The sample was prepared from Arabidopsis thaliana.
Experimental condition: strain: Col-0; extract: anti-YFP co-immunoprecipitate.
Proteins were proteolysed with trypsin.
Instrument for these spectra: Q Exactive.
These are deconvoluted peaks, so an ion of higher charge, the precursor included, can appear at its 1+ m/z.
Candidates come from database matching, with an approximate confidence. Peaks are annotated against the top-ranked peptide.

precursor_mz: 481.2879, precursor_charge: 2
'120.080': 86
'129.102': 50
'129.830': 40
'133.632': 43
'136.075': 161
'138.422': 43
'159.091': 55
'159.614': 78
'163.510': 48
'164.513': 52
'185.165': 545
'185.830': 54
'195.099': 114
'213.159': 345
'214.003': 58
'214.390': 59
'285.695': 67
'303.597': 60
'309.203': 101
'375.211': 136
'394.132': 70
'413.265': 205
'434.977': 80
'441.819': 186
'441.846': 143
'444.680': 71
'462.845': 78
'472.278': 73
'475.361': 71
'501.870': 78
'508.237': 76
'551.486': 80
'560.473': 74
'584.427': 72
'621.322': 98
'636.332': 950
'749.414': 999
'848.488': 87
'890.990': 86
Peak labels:
y7	749.414
y6	636.332
a2	185.165
b2	213.159
y7²⁺	375.211
y8	848.488
parent-H2O²⁺	472.278
y1-H2O	129.102
Likeliest peptide: LVLPGELAK with a sodium ion in place of a proton (+21.982 Da); the site is not settled [uncertain]
Observed mass: 960.561 Da